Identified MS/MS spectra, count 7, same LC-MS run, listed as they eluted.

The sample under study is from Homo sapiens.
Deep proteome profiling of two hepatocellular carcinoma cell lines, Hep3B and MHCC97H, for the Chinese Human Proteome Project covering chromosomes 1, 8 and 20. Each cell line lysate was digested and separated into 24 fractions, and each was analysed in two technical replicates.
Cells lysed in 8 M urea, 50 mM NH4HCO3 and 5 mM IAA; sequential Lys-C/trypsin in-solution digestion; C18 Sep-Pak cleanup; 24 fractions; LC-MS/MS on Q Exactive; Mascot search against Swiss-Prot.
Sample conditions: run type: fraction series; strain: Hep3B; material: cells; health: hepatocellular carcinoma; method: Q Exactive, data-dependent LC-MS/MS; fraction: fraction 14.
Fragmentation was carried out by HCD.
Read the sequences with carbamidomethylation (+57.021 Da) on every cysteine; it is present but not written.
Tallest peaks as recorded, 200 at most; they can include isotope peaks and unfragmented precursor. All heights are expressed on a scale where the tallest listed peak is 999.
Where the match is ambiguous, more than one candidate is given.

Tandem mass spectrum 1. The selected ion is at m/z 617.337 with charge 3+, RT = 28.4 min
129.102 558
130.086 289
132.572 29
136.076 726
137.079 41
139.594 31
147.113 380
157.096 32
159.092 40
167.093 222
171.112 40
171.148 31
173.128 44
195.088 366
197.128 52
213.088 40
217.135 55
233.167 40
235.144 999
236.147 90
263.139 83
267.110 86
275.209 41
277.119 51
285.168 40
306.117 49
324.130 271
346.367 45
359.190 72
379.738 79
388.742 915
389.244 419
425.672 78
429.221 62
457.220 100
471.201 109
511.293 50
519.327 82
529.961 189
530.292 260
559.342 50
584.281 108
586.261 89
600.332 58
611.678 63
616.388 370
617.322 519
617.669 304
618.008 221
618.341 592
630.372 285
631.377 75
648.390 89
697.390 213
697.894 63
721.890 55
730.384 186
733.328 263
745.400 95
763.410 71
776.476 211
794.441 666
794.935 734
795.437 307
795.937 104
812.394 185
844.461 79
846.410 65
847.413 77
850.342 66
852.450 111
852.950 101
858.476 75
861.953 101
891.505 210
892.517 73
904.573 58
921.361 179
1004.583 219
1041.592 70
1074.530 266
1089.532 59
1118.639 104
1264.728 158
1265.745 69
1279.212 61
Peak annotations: 147.113 [y(1)] | 275.209 [y(2)] | 519.327 [y(4)] | 776.476 [y(6)] | 388.742 [y(6)++] | 891.505 [y(7)] | 1004.583 [y(8)] | 559.342 [y(9)++] | 1264.728 [y(10)] | 697.390 [y(11)++] | 794.441 [y(13)++] | 529.961 [y(13)+++] | 263.139 [b(2)] | 457.220 [b(4)] | 586.261 [b(5)] | 733.328 [b(6)] | 846.410 [b(7)] | 1074.530 [b(9)] | 852.450 [b(14)++] | 129.102 [y(1)-H2O] | 130.086 [y(1)-NH3] | 379.738 [y(6)-H2O++] | 235.144 [a(2)] | 429.221 [a(4)] | 157.096 [int VG] | 167.093 [int GH-CO] | 195.088 [int GH] | 267.110 [int HE] | 277.119 [int EF] | 306.117 [int GHE-H2O] | 324.130 [int GHE] | 471.201 [int GHEF] | 136.076 [imm. Y] | 137.079 [imm. Y isotope] | 236.147 [a(2) isotope] | 389.244 [y(6)++ isotope] | 530.292 [y(13)+++ isotope] | 697.894 [y(11)++ isotope] | 852.950 [b(14)++ isotope]
Interpretation: YVGHEFILDTRPFKK, 99%
Species: Homo sapiens | Precursor neutral mass: 1848.989 Da

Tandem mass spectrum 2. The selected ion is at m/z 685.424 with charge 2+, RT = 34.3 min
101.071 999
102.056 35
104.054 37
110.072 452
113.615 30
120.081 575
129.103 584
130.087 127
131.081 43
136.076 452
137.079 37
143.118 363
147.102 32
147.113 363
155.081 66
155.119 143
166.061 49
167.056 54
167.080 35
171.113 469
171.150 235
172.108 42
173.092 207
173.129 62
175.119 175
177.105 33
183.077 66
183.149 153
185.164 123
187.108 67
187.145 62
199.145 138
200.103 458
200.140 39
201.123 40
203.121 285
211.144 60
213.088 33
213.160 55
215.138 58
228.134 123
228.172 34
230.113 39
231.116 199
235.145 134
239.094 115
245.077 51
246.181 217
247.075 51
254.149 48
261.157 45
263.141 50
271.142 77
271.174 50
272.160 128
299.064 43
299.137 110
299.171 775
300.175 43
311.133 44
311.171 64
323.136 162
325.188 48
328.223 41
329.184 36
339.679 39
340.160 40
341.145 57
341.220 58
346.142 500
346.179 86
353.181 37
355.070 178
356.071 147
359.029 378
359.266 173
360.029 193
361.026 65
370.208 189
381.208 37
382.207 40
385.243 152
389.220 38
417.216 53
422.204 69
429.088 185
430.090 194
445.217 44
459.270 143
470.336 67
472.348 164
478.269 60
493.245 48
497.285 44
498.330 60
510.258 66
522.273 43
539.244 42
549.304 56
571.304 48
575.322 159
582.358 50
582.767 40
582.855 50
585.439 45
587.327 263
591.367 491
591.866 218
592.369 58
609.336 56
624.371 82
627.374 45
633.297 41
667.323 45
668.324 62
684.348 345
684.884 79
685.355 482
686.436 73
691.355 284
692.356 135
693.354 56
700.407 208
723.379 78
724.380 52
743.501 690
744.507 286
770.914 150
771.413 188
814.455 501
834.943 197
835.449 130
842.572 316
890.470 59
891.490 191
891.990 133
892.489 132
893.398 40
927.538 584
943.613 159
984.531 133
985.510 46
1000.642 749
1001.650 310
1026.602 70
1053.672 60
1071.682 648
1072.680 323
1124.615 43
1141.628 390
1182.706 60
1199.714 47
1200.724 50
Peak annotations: 147.113 [y(1)] | 246.181 [y(2)] | 359.266 [y(3)] | 472.348 [y(4)] | 585.439 [y(5)] | 743.501 [y(7)] | 842.572 [y(8)] | 943.613 [y(9)] | 1000.642 [y(10)] | 1071.682 [y(11)] | 171.113 [b(2)] | 299.171 [b(3)] | 370.208 [b(4)] | 129.103 [y(1)-H2O] | 130.087 [y(1)-NH3] | 228.172 [y(2)-H2O] | 1053.672 [y(11)-H2O] | 1182.706 [y(12)-NH3] | 591.367 [y(12)-H2O++] | 627.374 [y(13)-NH3++] | 353.181 [b(4)-NH3] | 609.336 [b(7)-H2O] | 143.118 [a(2)] | 271.174 [a(3)] | 230.113 [int AGT] | 254.149 [int GTL-H2O] | 271.142 [int AQA] | 272.160 [int GTL] | 328.223 [int TLL] | 329.184 [int AGTV] | 385.243 [int GTLL] | 101.071 [imm. Q] | 300.175 [b(3) isotope] | 591.866 [y(12)-H2O++ isotope] | 592.369 [y(12)-H2O++ 2nd isotope] | 744.507 [y(7) isotope] | 1001.650 [y(10) isotope] | 1072.680 [y(11) isotope]
Interpretation: VAQAGTVGTLLIVK, 99%
Species: Homo sapiens | Precursor neutral mass: 1368.833 Da
Looks chimeric with: VMDVLNIQGVQR [z=2] - 175.119 [y(1)] | 231.116 [b(2)] | 346.142 [b(3)] | 459.270 [y(4)] | 587.327 [y(5)] | 700.407 [y(6)] | 814.455 [y(7)] | 927.538 [y(8)] | 1026.602 [y(9)] | 1141.628 [y(10)]

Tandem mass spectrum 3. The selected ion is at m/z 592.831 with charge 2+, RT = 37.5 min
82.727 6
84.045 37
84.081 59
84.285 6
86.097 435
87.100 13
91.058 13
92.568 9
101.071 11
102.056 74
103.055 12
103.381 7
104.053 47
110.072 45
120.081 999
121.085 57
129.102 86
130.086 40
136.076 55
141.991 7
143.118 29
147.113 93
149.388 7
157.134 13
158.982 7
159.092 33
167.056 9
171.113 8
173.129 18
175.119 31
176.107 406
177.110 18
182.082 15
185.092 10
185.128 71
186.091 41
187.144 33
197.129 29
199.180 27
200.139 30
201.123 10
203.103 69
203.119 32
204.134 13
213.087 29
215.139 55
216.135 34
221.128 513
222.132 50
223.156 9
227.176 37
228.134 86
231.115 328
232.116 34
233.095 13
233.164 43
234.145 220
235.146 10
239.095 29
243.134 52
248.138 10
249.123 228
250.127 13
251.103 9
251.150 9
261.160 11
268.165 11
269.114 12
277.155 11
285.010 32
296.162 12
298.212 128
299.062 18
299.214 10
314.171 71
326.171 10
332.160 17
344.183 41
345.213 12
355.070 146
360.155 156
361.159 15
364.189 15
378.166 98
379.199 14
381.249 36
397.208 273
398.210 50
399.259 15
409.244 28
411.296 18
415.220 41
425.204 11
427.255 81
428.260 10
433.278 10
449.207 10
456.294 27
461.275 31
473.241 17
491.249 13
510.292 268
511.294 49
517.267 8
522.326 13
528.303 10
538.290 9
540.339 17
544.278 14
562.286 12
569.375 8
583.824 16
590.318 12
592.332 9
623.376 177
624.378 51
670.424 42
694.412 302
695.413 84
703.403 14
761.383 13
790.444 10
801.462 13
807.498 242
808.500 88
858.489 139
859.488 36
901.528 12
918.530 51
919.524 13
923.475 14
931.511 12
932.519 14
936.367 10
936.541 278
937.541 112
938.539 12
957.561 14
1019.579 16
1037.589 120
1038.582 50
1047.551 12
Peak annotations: 147.113 [y(1)] | 234.145 [y(2)] | 397.208 [y(3)] | 510.292 [y(4)] | 623.376 [y(5)] | 694.412 [y(6)] | 807.498 [y(7)] | 936.541 [y(8)] | 1037.589 [y(9)] | 249.123 [b(2)] | 378.166 [b(3)] | 491.249 [b(4)] | 562.286 [b(5)] | 129.102 [y(1)-H2O] | 130.086 [y(1)-NH3] | 216.135 [y(2)-H2O] | 379.199 [y(3)-H2O] | 918.530 [y(8)-H2O] | 1019.579 [y(9)-H2O] | 231.115 [b(2)-H2O] | 360.155 [b(3)-H2O] | 473.241 [b(4)-H2O] | 544.278 [b(5)-H2O] | 221.128 [a(2)] | 583.824 [p-H2O++] | 157.134 [int LA-CO] | 185.128 [int LA] | 199.180 [int IL-CO] | 215.139 [int EL-CO] | 227.176 [int IL] | 243.134 [int EL] | 251.103 [int YS] | 277.155 [int LY] | 296.162 [int ELA-H2O] | 298.212 [int LAI] | 314.171 [int ELA] | 326.171 [int TEL-H2O] | 344.183 [int TEL] | 364.189 [int LYS] | 411.296 [int LAIL] | 415.220 [int TELA] | 427.255 [int ELAI] | 461.275 [int AILY] | 84.045 [imm. E-H2O] | 84.081 [imm. K-NH3] | 86.097 [imm. L/I] | 102.056 [imm. E] | 120.081 [imm. F] | 136.076 [imm. Y] | 87.100 [imm. L/I isotope] | 121.085 [imm. F isotope] | 222.132 [a(2) isotope] | 232.116 [b(2)-H2O isotope] | 235.146 [y(2) isotope] | 250.127 [b(2) isotope] | 299.214 [int LAI isotope] | 361.159 [b(3)-H2O isotope] | 398.210 [y(3) isotope] | 428.260 [int ELAI isotope] | 511.294 [y(4) isotope] | 624.378 [y(5) isotope] | 695.413 [y(6) isotope] | 808.500 [y(7) isotope] | 937.541 [y(8) isotope] | 938.539 [y(8) 2nd isotope]
Interpretation: FTELAILYSK, 99%
Precursor neutral mass: 1183.647 Da

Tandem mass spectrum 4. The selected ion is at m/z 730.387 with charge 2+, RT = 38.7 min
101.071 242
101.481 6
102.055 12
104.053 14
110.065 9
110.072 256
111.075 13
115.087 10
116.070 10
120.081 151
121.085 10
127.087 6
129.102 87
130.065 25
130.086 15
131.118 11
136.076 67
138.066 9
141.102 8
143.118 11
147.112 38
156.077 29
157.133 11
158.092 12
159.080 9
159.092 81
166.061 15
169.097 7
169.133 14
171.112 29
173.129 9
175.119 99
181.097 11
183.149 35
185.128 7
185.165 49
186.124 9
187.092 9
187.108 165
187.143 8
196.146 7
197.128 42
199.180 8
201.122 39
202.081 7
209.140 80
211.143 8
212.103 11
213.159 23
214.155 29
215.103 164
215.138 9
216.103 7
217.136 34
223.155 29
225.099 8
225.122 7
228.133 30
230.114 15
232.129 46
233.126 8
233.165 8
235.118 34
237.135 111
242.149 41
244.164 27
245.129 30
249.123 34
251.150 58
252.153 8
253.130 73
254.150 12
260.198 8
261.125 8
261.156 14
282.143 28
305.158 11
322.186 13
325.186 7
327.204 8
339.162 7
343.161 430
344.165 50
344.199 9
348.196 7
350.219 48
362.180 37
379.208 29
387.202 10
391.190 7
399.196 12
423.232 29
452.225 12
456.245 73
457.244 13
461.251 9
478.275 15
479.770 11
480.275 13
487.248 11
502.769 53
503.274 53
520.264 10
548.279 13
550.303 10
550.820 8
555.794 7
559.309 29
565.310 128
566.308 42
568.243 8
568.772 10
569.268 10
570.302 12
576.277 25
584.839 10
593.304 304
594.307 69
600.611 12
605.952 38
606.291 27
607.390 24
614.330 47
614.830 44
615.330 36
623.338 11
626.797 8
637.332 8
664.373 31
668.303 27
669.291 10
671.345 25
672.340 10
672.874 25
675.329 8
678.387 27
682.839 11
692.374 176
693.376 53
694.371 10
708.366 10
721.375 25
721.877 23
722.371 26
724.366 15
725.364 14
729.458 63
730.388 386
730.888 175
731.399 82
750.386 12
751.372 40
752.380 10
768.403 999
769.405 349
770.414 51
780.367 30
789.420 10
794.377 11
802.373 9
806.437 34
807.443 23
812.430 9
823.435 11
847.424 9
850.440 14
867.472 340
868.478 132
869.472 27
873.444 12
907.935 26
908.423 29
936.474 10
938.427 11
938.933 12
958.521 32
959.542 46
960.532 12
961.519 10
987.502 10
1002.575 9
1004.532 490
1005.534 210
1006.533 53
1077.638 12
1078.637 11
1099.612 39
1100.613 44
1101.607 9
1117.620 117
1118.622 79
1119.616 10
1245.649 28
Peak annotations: 175.119 [y(1)] | 322.186 [y(2)] | 423.232 [y(3)] | 570.302 [y(4)] | 671.345 [y(5)] | 768.403 [y(6)] | 867.472 [y(7)] | 1004.532 [y(8)] | 502.769 [y(8)++] | 1117.620 [y(9)] | 559.309 [y(9)++] | 623.338 [y(10)++] | 672.874 [y(11)++] | 215.103 [b(2)] | 343.161 [b(3)] | 456.245 [b(4)] | 593.304 [b(5)] | 692.374 [b(6)] | 789.420 [b(7)] | 158.092 [y(1)-NH3] | 305.158 [y(2)-NH3] | 750.386 [y(6)-H2O] | 751.372 [y(6)-NH3] | 850.440 [y(7)-NH3] | 987.502 [y(8)-NH3] | 1099.612 [y(9)-H2O] | 550.303 [y(9)-H2O++] | 614.330 [y(10)-H2O++] | 576.277 [b(5)-NH3] | 873.444 [b(8)-NH3] | 187.108 [a(2)] | 565.310 [a(5)] | 664.373 [a(6)] | 730.388 [p++] | 169.133 [int VP-CO] | 197.128 [int VP] | 209.140 [int HV-CO] | 214.155 [int QI-CO] | 223.155 [int IH-CO] | 228.133 [int VQ] | 237.135 [int HV] | 242.149 [int QI] | 249.123 [int TF] | 251.150 [int IH] | 350.219 [int IHV] | 379.208 [int QIH] | 478.275 [int VQIH] | 101.071 [imm. Q] | 110.072 [imm. H] | 120.081 [imm. F] | 111.075 [imm. H isotope] | 121.085 [imm. F isotope] | 216.103 [b(2) isotope] | 252.153 [int IH isotope] | 344.165 [b(3) isotope] | 457.244 [b(4) isotope] | 503.274 [y(8)++ isotope] | 594.307 [b(5) isotope] | 614.830 [y(10)-H2O++ isotope] | 615.330 [y(10)-H2O++ 2nd isotope] | 693.376 [b(6) isotope] | 730.888 [p++ isotope] | 752.380 [y(6)-NH3 isotope] | 769.405 [y(6) isotope] | 770.414 [y(6) 2nd isotope] | 868.478 [y(7) isotope] | 1005.534 [y(8) isotope] | 1006.533 [y(8) 2nd isotope] | 1100.613 [y(9)-H2O isotope] | 1101.607 [y(9)-H2O 2nd isotope] | 1118.622 [y(9) isotope] | 1119.616 [y(9) 2nd isotope]
Interpretation: DVQIHVPTFTFR, 99%
Species: Homo sapiens | Precursor neutral mass: 1458.759 Da

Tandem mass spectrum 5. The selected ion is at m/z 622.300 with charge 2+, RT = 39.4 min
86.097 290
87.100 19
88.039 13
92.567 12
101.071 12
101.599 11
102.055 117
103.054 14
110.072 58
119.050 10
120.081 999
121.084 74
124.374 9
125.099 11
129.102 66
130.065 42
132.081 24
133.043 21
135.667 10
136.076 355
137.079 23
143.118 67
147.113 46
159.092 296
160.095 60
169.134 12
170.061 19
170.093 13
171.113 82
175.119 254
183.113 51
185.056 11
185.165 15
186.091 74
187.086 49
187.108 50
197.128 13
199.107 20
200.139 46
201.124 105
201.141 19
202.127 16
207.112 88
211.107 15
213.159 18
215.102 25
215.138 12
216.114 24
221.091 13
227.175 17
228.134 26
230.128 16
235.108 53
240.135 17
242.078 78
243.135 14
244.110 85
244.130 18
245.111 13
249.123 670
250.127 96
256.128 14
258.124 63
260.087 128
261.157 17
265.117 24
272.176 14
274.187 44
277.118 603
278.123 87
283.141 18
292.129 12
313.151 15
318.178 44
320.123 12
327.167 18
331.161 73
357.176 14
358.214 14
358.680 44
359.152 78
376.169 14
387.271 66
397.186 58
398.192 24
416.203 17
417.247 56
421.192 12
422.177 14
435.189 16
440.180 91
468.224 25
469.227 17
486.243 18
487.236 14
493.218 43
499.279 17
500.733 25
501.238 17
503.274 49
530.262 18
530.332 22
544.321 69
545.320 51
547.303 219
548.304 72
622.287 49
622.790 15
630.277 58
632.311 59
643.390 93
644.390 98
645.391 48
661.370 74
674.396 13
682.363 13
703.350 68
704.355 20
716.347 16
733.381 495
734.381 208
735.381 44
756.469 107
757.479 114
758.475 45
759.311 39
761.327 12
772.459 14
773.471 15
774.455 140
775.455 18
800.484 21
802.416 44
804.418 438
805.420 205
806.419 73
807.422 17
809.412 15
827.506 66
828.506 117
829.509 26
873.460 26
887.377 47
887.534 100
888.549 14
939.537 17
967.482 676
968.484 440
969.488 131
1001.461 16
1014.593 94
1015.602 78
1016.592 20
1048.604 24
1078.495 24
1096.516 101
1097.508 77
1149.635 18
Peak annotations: 175.119 [y(1)] | 274.187 [y(2)] | 387.271 [y(3)] | 547.303 [y(4)] | 733.381 [y(5)] | 804.418 [y(6)] | 967.482 [y(7)] | 1096.516 [y(8)] | 277.118 [b(2)] | 440.180 [b(3)] | 358.680 [y(5)-NH3++] | 249.123 [a(2)] | 185.165 [int LV-CO] | 207.112 [int YA-CO] | 213.159 [int LV] | 230.128 [int AW-CO] | 235.108 [int YA] | 258.124 [int AW] | 86.097 [imm. L/I] | 102.055 [imm. E] | 120.081 [imm. F] | 133.043 [imm. C(cam)] | 136.076 [imm. Y] | 159.092 [imm. W] | 87.100 [imm. L/I isotope] | 121.084 [imm. F isotope] | 137.079 [imm. Y isotope] | 160.095 [imm. W isotope] | 250.127 [a(2) isotope] | 278.123 [b(2) isotope] | 548.304 [y(4) isotope] | 734.381 [y(5) isotope] | 735.381 [y(5) 2nd isotope] | 805.420 [y(6) isotope] | 806.419 [y(6) 2nd isotope] | 807.422 [y(6) 3rd isotope] | 968.484 [y(7) isotope] | 969.488 [y(7) 2nd isotope]
Interpretation: FEYAWCLVR, 99%
Species: Homo sapiens | Precursor neutral mass: 1242.585 Da

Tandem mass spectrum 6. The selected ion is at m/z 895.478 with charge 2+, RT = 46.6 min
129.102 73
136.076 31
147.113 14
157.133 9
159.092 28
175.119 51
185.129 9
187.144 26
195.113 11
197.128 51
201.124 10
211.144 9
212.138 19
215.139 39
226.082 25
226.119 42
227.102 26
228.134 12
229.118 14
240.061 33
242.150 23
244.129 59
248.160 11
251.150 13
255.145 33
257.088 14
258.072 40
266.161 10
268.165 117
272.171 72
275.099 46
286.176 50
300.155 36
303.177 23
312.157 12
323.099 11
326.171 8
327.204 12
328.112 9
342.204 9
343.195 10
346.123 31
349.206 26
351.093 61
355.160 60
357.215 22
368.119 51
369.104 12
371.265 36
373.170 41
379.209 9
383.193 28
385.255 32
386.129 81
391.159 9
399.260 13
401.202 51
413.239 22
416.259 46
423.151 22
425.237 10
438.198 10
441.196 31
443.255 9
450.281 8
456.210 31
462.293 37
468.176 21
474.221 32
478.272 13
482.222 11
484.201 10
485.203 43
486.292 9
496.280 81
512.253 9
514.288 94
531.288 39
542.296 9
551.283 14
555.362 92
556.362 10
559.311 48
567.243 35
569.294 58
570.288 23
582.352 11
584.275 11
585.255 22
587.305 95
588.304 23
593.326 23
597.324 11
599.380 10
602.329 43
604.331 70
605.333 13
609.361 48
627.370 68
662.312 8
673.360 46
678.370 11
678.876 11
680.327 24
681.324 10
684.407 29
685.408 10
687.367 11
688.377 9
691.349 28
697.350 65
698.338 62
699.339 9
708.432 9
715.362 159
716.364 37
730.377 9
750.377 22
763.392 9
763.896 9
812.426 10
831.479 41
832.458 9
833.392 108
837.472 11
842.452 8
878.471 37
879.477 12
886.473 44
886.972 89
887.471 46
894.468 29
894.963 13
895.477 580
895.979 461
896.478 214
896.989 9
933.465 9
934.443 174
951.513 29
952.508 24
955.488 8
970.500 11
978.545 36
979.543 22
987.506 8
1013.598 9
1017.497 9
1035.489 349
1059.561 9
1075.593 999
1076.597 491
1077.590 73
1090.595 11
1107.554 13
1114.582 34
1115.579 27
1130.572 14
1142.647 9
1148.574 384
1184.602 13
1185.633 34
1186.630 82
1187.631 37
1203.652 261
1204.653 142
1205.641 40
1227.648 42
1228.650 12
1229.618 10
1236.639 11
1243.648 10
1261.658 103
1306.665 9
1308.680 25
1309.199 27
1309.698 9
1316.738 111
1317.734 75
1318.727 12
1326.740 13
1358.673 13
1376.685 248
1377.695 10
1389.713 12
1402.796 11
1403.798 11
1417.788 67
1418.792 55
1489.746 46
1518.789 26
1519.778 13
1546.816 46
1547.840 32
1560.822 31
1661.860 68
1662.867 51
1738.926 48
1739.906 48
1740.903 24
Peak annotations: 175.119 [y(1)] | 272.171 [y(2)] | 385.255 [y(3)] | 555.362 [y(5)] | 684.407 [y(6)] | 831.479 [y(7)] | 978.545 [y(8)] | 1075.593 [y(9)] | 1203.652 [y(10)] | 602.329 [y(10)++] | 1316.738 [y(11)] | 1417.788 [y(12)] | 1546.816 [y(13)] | 1661.860 [y(14)] | 244.129 [b(2)] | 373.170 [b(3)] | 474.221 [b(4)] | 587.305 [b(5)] | 715.362 [b(6)] | 812.426 [b(7)] | 1518.789 [b(13)] | 255.145 [y(2)-NH3] | 1185.633 [y(10)-H2O] | 1186.630 [y(10)-NH3] | 593.326 [y(10)-H2O++] | 226.119 [b(2)-H2O] | 227.102 [b(2)-NH3] | 355.160 [b(3)-H2O] | 456.210 [b(4)-H2O] | 569.294 [b(5)-H2O] | 697.350 [b(6)-H2O] | 698.338 [b(6)-NH3] | 559.311 [a(5)] | 687.367 [a(6)] | 886.473 [p-H2O++] | 886.972 [p-NH3++] | 895.477 [p++] | 187.144 [int TL-CO] | 197.128 [int TL-H2O] | 211.144 [int LP] | 215.139 [int TL] | 242.150 [int LQ] | 300.155 [int EGL] | 328.112 [int DET-H2O] | 343.195 [int TLQ] | 346.123 [int DET] | 413.239 [int EGLL] | 691.349 [int PFFEGL] | 556.362 [y(5) isotope] | 588.304 [b(5) isotope] | 685.408 [y(6) isotope] | 688.377 [a(6) isotope] | 699.339 [b(6)-NH3 isotope] | 716.364 [b(6) isotope] | 887.471 [p-NH3++ isotope] | 895.979 [p++ isotope] | 896.478 [p++ 2nd isotope] | 979.543 [y(8) isotope] | 1076.597 [y(9) isotope] | 1077.590 [y(9) 2nd isotope] | 1187.631 [y(10)-NH3 isotope] | 1204.653 [y(10) isotope] | 1317.734 [y(11) isotope] | 1318.727 [y(11) 2nd isotope] | 1418.792 [y(12) isotope] | 1662.867 [y(14) isotope]
Interpretation: KDETLQPFFEGLLPR, 99%
Species: Homo sapiens | Precursor neutral mass: 1788.941 Da

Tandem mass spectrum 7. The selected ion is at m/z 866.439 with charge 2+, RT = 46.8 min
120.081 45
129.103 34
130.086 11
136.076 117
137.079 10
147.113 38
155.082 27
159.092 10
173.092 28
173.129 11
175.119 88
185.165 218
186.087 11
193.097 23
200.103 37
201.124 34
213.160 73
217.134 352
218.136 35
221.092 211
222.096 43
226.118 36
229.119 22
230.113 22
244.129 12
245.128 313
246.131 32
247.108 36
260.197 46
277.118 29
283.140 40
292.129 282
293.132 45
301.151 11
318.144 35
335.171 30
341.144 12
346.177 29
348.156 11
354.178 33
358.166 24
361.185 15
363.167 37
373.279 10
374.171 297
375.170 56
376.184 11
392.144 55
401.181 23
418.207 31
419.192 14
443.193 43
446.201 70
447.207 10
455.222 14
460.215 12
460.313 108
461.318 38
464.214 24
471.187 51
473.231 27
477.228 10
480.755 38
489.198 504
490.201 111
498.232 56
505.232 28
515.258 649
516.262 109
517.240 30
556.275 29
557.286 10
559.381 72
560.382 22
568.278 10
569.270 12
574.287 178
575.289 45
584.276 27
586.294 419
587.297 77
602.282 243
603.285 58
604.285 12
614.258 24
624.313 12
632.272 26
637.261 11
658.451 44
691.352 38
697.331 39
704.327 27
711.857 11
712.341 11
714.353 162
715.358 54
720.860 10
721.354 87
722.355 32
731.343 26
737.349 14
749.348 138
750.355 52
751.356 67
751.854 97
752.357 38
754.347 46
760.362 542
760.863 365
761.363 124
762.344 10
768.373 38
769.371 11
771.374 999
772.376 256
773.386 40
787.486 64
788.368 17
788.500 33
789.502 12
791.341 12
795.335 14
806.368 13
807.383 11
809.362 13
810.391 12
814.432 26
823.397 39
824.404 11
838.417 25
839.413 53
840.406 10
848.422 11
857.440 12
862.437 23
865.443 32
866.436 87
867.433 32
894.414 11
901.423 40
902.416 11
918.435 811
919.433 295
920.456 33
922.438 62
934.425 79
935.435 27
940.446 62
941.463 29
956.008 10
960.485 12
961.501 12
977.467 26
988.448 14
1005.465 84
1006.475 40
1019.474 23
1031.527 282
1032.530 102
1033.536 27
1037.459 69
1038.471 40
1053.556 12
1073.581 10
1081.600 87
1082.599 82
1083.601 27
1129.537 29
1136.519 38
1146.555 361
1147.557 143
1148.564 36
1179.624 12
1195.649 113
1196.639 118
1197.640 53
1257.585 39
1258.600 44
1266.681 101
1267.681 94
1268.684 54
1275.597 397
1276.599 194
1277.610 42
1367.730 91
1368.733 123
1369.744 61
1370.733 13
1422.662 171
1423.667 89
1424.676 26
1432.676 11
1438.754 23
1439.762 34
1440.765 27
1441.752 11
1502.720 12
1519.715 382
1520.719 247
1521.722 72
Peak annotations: 175.119 [y(1)] | 361.185 [y(3)] | 418.207 [y(4)] | 515.258 [y(5)] | 586.294 [y(6)] | 714.353 [y(7)] | 771.374 [y(8)] | 918.435 [y(9)] | 1031.527 [y(10)] | 1146.555 [y(11)] | 1275.597 [y(12)] | 1422.662 [y(13)] | 1519.715 [y(14)] | 760.362 [y(14)++] | 213.160 [b(2)] | 814.432 [b(7)] | 961.501 [b(8)] | 401.181 [y(4)-NH3] | 498.232 [y(5)-NH3] | 568.278 [y(6)-H2O] | 569.270 [y(6)-NH3] | 697.331 [y(7)-NH3] | 754.347 [y(8)-NH3] | 901.423 [y(9)-NH3] | 1257.585 [y(12)-H2O] | 751.356 [y(14)-H2O++] | 751.854 [y(14)-NH3++] | 185.165 [a(2)] | 857.440 [p-H2O++] | 866.436 [p++] | 155.082 [int PG] | 186.087 [int GQ] | 200.103 [int QA] | 201.124 [int DL-CO] | 217.134 [int PF-CO] | 226.118 [int APG] | 229.119 [int DL] | 245.128 [int PF] | 277.118 [int FE] | 283.140 [int APGG] | 341.144 [int PGGE] | 354.178 [int GQAP] | 374.171 [int PFE] | 376.184 [int DLF] | 392.144 [int FED] | 489.198 [int PFED] | 505.232 [int FEDL] | 602.282 [int PFEDL] | 749.348 [int PFEDLF] | 120.081 [imm. F] | 218.136 [int PF-CO isotope] | 246.131 [int PF isotope] | 490.201 [int PFED isotope] | 516.262 [y(5) isotope] | 587.297 [y(6) isotope] | 603.285 [int PFEDL isotope] | 604.285 [int PFEDL 2nd isotope] | 715.358 [y(7) isotope] | 750.355 [int PFEDLF isotope] | 752.357 [y(14)-NH3++ isotope] | 760.863 [y(14)++ isotope] | 761.363 [y(14)++ 2nd isotope] | 772.376 [y(8) isotope] | 773.386 [y(8) 2nd isotope] | 919.433 [y(9) isotope] | 1032.530 [y(10) isotope] | 1033.536 [y(10) 2nd isotope] | 1147.557 [y(11) isotope] | 1148.564 [y(11) 2nd isotope] | 1276.599 [y(12) isotope] | 1277.610 [y(12) 2nd isotope] | 1423.667 [y(13) isotope] | 1424.676 [y(13) 2nd isotope] | 1520.719 [y(14) isotope] | 1521.722 [y(14) 2nd isotope]
Interpretation: LVPFEDLFGQAPGGER, 99%
Species: Homo sapiens | Precursor neutral mass: 1730.863 Da